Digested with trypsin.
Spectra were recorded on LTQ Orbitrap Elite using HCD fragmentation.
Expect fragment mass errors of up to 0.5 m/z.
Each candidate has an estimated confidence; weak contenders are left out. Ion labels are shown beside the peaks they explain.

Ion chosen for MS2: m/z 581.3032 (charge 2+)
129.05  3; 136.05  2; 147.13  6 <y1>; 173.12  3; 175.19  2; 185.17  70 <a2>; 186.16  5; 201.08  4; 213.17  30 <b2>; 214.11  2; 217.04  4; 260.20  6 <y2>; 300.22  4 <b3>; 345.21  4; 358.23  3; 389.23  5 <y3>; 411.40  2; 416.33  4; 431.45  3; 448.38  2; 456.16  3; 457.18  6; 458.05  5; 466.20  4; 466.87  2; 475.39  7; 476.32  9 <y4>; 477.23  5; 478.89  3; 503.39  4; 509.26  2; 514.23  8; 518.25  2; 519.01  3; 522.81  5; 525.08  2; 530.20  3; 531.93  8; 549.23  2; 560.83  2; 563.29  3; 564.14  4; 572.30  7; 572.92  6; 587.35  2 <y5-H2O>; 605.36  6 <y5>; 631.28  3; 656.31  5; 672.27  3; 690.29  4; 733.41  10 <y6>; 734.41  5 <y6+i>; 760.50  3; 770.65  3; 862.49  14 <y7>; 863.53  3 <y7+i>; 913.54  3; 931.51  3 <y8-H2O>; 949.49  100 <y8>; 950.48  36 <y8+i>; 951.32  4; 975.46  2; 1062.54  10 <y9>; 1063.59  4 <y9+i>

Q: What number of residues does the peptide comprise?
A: 10 residues in total.

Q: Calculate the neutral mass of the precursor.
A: 1160.592 Da, the result of (m/z minus 1.00728) times 2.

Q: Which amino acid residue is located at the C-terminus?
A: The residue is lysine (K).

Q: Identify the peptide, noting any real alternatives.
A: VLSEQESELK
Reliability: 99%
Other candidates: nothing close

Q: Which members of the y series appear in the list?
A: y1, y2, y3, y4, y5, y6, y7, y8 and y9.

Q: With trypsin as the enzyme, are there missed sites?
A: No site was missed.